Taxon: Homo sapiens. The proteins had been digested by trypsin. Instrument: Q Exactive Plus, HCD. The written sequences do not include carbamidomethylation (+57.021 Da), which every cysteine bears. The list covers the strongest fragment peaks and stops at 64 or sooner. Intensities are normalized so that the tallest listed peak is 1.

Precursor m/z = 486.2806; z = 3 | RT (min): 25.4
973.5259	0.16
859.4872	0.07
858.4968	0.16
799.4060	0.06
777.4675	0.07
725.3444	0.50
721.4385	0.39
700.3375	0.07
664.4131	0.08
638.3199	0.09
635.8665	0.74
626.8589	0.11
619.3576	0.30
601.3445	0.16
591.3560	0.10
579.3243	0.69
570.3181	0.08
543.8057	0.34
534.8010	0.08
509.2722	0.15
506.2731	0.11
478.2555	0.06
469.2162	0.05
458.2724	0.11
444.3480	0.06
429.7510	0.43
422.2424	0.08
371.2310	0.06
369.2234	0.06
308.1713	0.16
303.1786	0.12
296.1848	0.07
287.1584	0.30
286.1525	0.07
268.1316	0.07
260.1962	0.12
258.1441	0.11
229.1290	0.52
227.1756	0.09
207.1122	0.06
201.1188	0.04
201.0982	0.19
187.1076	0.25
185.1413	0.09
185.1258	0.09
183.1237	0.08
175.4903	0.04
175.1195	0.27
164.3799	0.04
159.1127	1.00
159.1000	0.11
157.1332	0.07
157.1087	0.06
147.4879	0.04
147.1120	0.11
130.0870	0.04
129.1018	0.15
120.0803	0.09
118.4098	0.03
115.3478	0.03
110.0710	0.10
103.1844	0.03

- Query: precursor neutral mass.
  That works out to 1455.820 Da: (m/z − 1.00728) × 3.

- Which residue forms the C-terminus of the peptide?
  R (arginine).

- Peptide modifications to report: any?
  Negative.

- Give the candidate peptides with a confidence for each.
  SVIALDHGFTIKR (confidence 99%)

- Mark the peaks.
  Imm-H at 110.0710, Imm-F at 120.0803, y1-H2O at 157.1087, a2 at 159.1127, y1 at 175.1195, b2 at 187.1076, b4 at 371.2310, y7++ at 429.7510, y8-H2O++ at 478.2555, y9-H2O++ at 534.8010, y9++ at 543.8057, y10-H2O++ at 570.3181, y10++ at 579.3243, y11-H2O++ at 626.8589, y11++ at 635.8665, y5 at 664.4131, y6 at 721.4385, y7 at 858.4968, y8 at 973.5259

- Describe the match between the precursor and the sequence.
  Calculated m/z 486.2805 implies an error of +0.1 ppm.

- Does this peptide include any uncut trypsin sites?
  Missed after K12; count 1.